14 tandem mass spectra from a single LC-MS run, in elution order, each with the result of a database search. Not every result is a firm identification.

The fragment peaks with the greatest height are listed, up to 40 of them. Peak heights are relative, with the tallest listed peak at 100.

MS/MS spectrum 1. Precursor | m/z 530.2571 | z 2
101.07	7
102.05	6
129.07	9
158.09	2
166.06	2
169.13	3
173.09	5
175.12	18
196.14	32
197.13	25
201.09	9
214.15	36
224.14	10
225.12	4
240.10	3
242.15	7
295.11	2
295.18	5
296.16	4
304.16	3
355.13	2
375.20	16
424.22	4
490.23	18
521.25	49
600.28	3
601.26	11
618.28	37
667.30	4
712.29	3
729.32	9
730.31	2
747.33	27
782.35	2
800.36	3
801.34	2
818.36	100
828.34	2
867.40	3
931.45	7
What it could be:
  QIAQ(+0.98)QDAER (0.99)
Modifications: deamidation on Q4
Theoretical neutral mass: 1058.4993 Da
Error: +0.4 ppm
Explained intensity: 81%
Bonds covered: 8 of 8
Observed mass: 1058.500 Da
Fragment annotation: 101.07 a1, 102.05 imm E, 158.09 y1-NH3, 173.09 internal AQ(+0.98)-CO, 175.12 y1, 201.09 internal AQ(+0.98), 214.15 a2, 224.14 b2-H2O, 225.12 b2-NH3, 242.15 b2, 295.18 b3-H2O, 296.16 b3-NH3, 304.16 y2, 375.20 y3, 424.22 b4-H2O, 490.23 y4, 521.25 precursor-H2O++, 600.28 y5-H2O, 601.26 y5-NH3, 618.28 y5, 667.30 b6-H2O, 729.32 y6-H2O, 747.33 y6, 801.34 y7-NH3, 818.36 y7, 931.45 y8

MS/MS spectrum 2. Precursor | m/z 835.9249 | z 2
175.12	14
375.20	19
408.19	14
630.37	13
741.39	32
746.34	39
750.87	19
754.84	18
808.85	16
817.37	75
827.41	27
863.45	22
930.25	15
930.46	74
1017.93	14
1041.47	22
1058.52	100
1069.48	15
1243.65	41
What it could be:
  AVEQK(+57.02)QIAQQDAER (0.75)
Observed mass: 1669.835 Da
Fragment annotation: 175.12 y1, 375.20 y3, 741.39 b6, 746.34 y6, 750.87 y12++, 817.37 y7, 827.41 precursor-NH3++, 930.46 y8, 1058.52 y9, 1243.65 y10

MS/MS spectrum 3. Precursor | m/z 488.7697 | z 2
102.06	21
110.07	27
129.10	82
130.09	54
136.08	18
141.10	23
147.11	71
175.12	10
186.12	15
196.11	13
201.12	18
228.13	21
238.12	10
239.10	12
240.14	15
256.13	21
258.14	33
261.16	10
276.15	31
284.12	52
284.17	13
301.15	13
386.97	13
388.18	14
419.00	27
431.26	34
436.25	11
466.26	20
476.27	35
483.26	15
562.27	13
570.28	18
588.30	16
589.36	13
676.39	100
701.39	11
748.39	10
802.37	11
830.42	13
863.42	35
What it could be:
  DK(+57.02)SISLEK (0.65)
Observed mass: 975.525 Da
Fragment annotation: 102.06 imm E, 129.10 y1-H2O, 130.09 y1-NH3, 147.11 y1, 201.12 internal SI, 258.14 y2-H2O, 276.15 y2, 284.12 b2-NH3, 301.15 b2, 388.18 b3, 431.26 y7++, 476.27 y4, 483.26 b4-H2O, 570.28 b5-H2O, 588.30 b5, 589.36 y5, 676.39 y6, 701.39 b6, 830.42 b7

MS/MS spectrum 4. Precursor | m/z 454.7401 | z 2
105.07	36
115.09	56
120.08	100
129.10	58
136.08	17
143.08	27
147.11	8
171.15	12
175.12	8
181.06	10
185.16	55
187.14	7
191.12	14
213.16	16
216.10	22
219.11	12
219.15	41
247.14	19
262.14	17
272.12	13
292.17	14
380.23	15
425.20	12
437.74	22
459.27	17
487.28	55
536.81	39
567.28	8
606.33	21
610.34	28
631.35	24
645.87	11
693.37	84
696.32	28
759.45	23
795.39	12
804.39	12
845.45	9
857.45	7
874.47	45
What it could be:
  IVEAAYKD (0.85)
Modifications: none
Theoretical neutral mass: 907.4651 Da
Error: +0.6 ppm
Explained intensity: 16%
Bonds covered: 5 of 7
Observed mass: 907.466 Da
Fragment annotation: 136.08 imm Y, 185.16 a2, 213.16 b2, 262.14 y2, 425.20 y3, 567.28 y5, 696.32 y6, 795.39 y7

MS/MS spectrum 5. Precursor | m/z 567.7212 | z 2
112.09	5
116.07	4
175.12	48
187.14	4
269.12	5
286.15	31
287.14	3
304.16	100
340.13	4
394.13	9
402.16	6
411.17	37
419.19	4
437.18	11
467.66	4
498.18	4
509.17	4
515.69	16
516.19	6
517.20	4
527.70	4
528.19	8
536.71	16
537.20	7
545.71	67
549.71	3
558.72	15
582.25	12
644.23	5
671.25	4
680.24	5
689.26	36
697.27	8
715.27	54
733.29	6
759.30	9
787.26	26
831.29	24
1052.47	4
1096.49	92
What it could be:
  TLGQDYDER + a calcium ion in place of two protons (+37.947 Da) (site open) (0.90)
Observed mass: 1133.428 Da
Fragment annotation: 112.09 imm R-NH3, 175.12 y1, 187.14 a2, 286.15 y2-H2O, 287.14 y2-NH3, 304.16 y2, 402.16 y3-NH3, 419.19 y3, 517.20 y8++, 558.72 precursor-H2O++, 582.25 y4, 831.29 b7

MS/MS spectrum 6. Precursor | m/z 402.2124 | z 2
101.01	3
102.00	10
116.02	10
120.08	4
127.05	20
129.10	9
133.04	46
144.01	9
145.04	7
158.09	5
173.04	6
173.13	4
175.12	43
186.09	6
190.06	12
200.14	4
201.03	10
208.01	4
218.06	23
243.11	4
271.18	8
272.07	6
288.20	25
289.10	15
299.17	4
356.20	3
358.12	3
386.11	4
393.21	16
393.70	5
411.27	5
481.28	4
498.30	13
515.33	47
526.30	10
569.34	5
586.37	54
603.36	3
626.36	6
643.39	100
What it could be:
  C(+57.02)GANILR (0.99)
Modifications: carbamidomethylation on C1
Theoretical neutral mass: 802.4120 Da
Error: -2.1 ppm
Explained intensity: 77%
Bonds covered: 5 of 6
Observed mass: 802.410 Da
Fragment annotation: 133.04 a1, 158.09 y1-NH3, 175.12 y1, 186.09 internal AN, 190.06 a2, 218.06 b2, 243.11 internal GAN, 271.18 y2-NH3, 288.20 y2, 289.10 b3, 299.17 internal ANI, 356.20 internal GANI, 386.11 b4-NH3, 393.21 precursor-H2O++, 393.70 precursor-NH3++, 498.30 y4-NH3, 515.33 y4, 569.34 y5-NH3, 586.37 y5, 626.36 y6-NH3, 643.39 y6

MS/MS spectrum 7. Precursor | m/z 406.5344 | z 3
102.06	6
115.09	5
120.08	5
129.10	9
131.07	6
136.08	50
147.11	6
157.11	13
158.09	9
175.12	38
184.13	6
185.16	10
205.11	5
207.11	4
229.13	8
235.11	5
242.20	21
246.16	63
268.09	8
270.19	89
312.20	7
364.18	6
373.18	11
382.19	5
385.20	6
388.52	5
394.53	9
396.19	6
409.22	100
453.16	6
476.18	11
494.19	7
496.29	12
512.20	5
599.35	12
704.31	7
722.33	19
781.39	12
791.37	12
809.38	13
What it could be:
  RLPED(-18.01)ESYAR (0.60)
  RLPEDE(-18.01)SYAR (0.20)
  RLPE(-18.01)DESYAR (0.05)
Observed mass: 1216.581 Da
Fragment annotation, assuming the first: 102.06 imm E, 136.08 imm Y, 157.11 y1-H2O, 158.09 y1-NH3, 175.12 y1, 184.13 b3++, 205.11 y3++, 207.11 internal YA-CO, 229.13 y2-NH3, 235.11 internal YA, 242.20 a2, 246.16 y2, 270.19 b2, 396.19 b7-H2O++, 409.22 y3, 453.16 internal PED(-18.01)E, 496.29 b4, 781.39 a7, 791.37 b7-H2O, 809.38 b7

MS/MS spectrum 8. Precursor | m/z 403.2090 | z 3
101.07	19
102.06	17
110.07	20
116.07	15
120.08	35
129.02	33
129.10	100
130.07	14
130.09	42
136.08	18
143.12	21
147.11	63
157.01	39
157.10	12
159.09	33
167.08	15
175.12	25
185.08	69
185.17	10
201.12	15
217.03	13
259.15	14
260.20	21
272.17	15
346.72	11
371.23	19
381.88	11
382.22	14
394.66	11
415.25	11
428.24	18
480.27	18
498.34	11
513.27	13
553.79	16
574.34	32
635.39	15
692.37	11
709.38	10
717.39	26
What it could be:
  TM(+15.99)NKE(+14.02)WQLK (0.90)
Modifications: oxidation on M2 and methylation on E5
Theoretical neutral mass: 1206.6067 Da
Error: -1.3 ppm
Explained intensity: 45%
Bonds covered: 6 of 8
Observed mass: 1206.605 Da
Fragment annotation: 101.07 imm Q, 129.10 y1-H2O, 130.09 y1-NH3, 147.11 y1, 159.09 imm W, 260.20 y2, 371.23 y3-NH3, 381.88 precursor-CH4SO+++, 382.22 precursor-CH4SO+++ iso1, 480.27 y7++, 553.79 y8++, 574.34 y4, 717.39 y5

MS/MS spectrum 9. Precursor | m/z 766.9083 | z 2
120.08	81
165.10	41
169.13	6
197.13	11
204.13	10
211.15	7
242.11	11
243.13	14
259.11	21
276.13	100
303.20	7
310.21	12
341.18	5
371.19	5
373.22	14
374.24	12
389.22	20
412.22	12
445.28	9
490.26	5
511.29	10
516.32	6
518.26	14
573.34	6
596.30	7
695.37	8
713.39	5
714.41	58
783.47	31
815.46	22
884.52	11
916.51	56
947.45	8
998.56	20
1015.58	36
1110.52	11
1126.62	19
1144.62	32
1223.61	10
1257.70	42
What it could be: no reliable match
Observed mass: 1531.802 Da

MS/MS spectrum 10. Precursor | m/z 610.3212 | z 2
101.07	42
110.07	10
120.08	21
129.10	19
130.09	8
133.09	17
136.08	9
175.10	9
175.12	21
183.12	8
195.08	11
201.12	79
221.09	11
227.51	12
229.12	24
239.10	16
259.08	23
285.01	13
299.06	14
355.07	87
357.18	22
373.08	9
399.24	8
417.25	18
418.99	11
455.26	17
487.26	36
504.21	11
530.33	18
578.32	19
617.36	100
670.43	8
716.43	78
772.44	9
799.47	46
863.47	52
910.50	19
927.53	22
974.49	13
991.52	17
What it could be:
  DLQM(+15.99)VSLT(+27.99)LR (0.90)
Modifications: oxidation on M4 and formylation on T8
Theoretical neutral mass: 1218.6278 Da
Error: +0.0 ppm
Explained intensity: 63%
Bonds covered: 7 of 9
Observed mass: 1218.628 Da
Fragment annotation: 101.07 imm Q, 175.12 y1, 201.12 a2, 229.12 b2, 357.18 b3, 399.24 y3-H2O, 417.25 y3, 487.26 y8-H2O++, 504.21 b4, 530.33 y4, 578.32 precursor-CH4SO++, 617.36 y5, 716.43 y6, 799.47 y7-CH4SO, 863.47 y7, 927.53 y8-CH4SO, 974.49 y8-NH3, 991.52 y8

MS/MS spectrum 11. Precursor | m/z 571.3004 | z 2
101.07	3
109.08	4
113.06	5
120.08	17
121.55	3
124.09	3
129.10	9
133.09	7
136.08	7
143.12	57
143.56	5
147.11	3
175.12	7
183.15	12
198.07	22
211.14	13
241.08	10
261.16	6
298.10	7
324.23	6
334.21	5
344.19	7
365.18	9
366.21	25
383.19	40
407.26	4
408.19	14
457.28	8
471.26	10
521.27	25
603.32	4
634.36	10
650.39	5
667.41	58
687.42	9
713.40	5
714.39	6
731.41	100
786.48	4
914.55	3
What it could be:
  (-18.01)-EEGIPLLM(+15.99)NK (0.75)
Observed mass: 1140.586 Da
Fragment annotation: 129.10 y1-H2O, 147.11 y1, 241.08 b2, 261.16 y2, 298.10 b3, 324.23 internal IPL, 334.21 y6-CH4SO++, 344.19 y3-CH4SO, 366.21 y6++, 408.19 y3, 457.28 y4-CH4SO, 471.26 internal PLLM(+15.99), 521.27 y4, 603.32 b6-H2O, 634.36 y5, 667.41 y6-CH4SO, 714.39 y6-NH3, 731.41 y6

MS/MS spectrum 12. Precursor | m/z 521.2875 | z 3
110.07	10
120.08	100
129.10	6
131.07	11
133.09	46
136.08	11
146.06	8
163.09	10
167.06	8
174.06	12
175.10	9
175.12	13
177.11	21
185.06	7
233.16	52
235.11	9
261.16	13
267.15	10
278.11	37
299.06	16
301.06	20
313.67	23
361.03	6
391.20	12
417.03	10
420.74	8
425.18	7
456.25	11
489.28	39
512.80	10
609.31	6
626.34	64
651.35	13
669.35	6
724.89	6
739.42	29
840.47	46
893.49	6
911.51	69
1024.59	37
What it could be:
  IFSW(+3.99)LATIHGGSIR (0.90)
Modifications: oxidation to kynurenine on W4
Theoretical neutral mass: 1560.8413 Da
Error: -0.4 ppm
Explained intensity: 74%
Bonds covered: 9 of 13
Observed mass: 1560.841 Da
Fragment annotation: 110.07 imm H, 120.08 imm F, 175.12 y1, 233.16 a2, 235.11 internal FS, 261.16 b2, 278.11 internal SW(+3.99), 313.67 y6++, 391.20 internal SW(+3.99)L, 420.74 y8++, 425.18 internal FSW(+3.99), 456.25 y9++, 489.28 y5, 512.80 y10++, 609.31 y6-NH3, 626.34 y6, 651.35 b5, 724.89 y13++, 739.42 y7, 840.47 y8, 893.49 y9-H2O, 911.51 y9, 1024.59 y10

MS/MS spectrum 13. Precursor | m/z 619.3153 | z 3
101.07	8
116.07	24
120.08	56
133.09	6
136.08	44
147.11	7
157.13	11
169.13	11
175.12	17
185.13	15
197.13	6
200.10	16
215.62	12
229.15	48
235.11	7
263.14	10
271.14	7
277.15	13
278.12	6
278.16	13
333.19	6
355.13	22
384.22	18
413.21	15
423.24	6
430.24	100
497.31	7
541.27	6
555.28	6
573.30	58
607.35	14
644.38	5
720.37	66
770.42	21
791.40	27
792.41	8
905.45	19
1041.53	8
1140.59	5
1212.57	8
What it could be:
  LAAQIFGSYNAFE(+14.02)PASR (0.90)
Modifications: methylation on E13
Theoretical neutral mass: 1854.9264 Da
Error: -1.3 ppm
Explained intensity: 71%
Bonds covered: 11 of 16
Observed mass: 1854.924 Da
Fragment annotation: 101.07 imm Q, 120.08 imm F, 136.08 imm Y, 157.13 a2, 175.12 y1, 185.13 b2, 200.10 internal AQ, 215.62 y4++, 271.14 internal AAQ, 333.19 y3, 384.22 b4, 413.21 y4-NH3, 430.24 y4, 497.31 b5, 555.28 y5-H2O, 573.30 y5, 644.38 b6, 720.37 y6, 770.42 b8-H2O, 791.40 y7, 905.45 y8, 1212.57 y11

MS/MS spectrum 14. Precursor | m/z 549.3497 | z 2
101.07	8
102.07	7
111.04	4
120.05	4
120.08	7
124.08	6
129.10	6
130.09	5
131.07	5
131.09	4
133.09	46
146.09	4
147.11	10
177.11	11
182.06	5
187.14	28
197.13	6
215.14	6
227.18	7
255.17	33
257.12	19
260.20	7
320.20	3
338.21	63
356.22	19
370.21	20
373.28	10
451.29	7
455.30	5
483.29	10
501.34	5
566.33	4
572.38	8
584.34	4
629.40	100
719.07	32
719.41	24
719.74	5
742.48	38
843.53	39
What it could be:
  (+27.99)-IITIGAQLLK (0.85)
Modifications: formylation on the N-terminus
Theoretical neutral mass: 1096.6856 Da
Error: -0.7 ppm
Explained intensity: 70%
Bonds covered: 8 of 9
Observed mass: 1096.685 Da
Fragment annotation: 101.07 imm Q, 129.10 y1-H2O, 130.09 y1-NH3, 147.11 y1, 187.14 internal IT-CO, 197.13 internal IT-H2O, 215.14 internal IT, 227.18 a2, 255.17 b2, 257.12 internal GAQ, 260.20 y2, 338.21 b3-H2O, 356.22 b3, 370.21 internal IGAQ, 373.28 y3, 451.29 b4-H2O, 501.34 y4, 572.38 y5, 629.40 y6, 742.48 y7, 843.53 y8

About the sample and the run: The material is from Saccharomyces cerevisiae. The study asks how assembly of respiratory complex IV and ATP synthase (complex V) is coordinated in yeast mitochondria, identifying the protein Mra1 as a brake on complex IV assembly. Mitochondria from wild-type and knockout yeast were analysed by complexome profiling (blue-native gel slices) and by differential label-free proteomics of triplicate mitochondrial preparations. Recorded for this sample: material: mitochondria. Proteolytic enzyme: trypsin. The mass spectrometer was Orbitrap Exploris 480.